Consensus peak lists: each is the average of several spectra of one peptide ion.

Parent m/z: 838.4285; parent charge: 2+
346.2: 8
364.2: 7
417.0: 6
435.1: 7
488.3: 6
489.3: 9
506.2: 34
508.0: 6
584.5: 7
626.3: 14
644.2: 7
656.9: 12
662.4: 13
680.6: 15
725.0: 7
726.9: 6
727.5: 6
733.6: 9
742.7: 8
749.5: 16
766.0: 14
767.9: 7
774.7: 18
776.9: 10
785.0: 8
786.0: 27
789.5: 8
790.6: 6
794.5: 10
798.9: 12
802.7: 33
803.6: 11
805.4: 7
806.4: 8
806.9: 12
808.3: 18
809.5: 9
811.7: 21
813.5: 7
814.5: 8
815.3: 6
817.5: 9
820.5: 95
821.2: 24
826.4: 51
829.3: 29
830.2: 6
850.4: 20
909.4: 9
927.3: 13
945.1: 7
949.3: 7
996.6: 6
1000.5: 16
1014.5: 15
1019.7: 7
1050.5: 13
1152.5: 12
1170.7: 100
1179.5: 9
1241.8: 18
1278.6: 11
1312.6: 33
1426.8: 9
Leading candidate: LQGVVETVTSGVAANGSS
Certainty: near certain, 99%
Modified residues: none | Chemical formula: C69H118N20O28 | Monoisotopic mass: 1674.8424 Da | Matched intensity: 51% | Source protein: Pre-mRNA-processing factor 39 (prp39, O74970) | Protein's organism: Schizosaccharomyces pombe | Order not shown by the fragments: L1-V4, G11-V12, G16-S18
Ion assignments: y4-H2O+ = 346.2, y4+ = 364.2, y5+ = 435.1, y6-H2O+ = 488.3, y6-NH3+ = 489.3, y6+ = 506.2, b6+ = 626.3, y8-H2O+ = 644.2, y8+ = 662.4, b7+ = 727.5, y9+ = 749.5, b8-H2O+ = 808.3, b8+ = 826.4, precursor-H2O++ = 829.3, y10+ = 850.4, b9-H2O+ = 909.4, b9+ = 927.3, y11+ = 949.3, b10-H2O+ = 996.6, b10+ = 1014.5, y12+ = 1050.5, b12-H2O+ = 1152.5, b12+ = 1170.7, y13+ = 1179.5, b13+ = 1241.8, y14+ = 1278.6, b14+ = 1312.6, b15+ = 1426.8

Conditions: In terms of species, the sample is from Schizosaccharomyces pombe. The method of fragmentation was CID. Fragment tolerance: 0.5 m/z.